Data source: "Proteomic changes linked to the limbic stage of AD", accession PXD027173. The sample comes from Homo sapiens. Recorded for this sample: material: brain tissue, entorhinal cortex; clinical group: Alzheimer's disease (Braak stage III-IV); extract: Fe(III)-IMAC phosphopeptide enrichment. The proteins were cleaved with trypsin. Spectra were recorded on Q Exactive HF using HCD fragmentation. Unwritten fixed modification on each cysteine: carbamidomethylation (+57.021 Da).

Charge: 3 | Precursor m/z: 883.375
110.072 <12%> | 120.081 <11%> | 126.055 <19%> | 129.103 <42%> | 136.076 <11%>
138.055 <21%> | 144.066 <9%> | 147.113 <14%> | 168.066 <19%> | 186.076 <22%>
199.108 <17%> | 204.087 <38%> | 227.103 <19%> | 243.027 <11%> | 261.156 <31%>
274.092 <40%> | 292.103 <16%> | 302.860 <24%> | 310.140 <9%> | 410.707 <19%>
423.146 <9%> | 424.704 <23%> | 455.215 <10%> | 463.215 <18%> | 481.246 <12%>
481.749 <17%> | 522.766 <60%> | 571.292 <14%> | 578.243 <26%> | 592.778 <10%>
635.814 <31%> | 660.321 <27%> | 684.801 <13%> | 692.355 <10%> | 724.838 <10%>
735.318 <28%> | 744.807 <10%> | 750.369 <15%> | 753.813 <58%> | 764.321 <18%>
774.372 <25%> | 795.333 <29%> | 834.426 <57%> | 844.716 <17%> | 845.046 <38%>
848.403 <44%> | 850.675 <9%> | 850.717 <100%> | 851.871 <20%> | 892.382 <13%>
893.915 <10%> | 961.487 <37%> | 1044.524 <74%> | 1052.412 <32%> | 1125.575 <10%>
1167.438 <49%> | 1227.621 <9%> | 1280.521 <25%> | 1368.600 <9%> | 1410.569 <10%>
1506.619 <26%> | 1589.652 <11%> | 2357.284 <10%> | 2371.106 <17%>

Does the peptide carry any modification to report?
Yes, this peptide carries phosphorylation on T10.

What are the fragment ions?
parent-H3PO4^3+	850.717
b10-H3PO4	1044.524
b10-H3PO4^2+	522.766
y12^2+	753.813
y9	1167.438
b8	848.403
y1-H2O	129.103
b9	961.487
y8	1052.412
b12-H3PO4^2+	635.814
y2	261.156
y13-H3PO4^2+	795.333
b7	735.318
y12	1506.619
y5	578.243
y10	1280.521
b8^2+	424.704
y14-H3PO4^2+	851.871
int. PE	227.103
y4	463.215
y6	764.321
int. PE-CO	199.108
y1	147.113
b11-H3PO4^2+	571.292
b12^2+	684.801
y7	892.382
b9^2+	481.246
H immonium	110.072
y13-H3PO4	1589.652
y12-H2O^2+	744.807
b16-H3PO4^2+	893.915
int. PELD	455.215
b13-H3PO4^2+	692.355
b12	1368.600

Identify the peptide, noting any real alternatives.
TSSHHNALLT[Phospho]PELDCQWDSDNK
Confidence: firm, 99%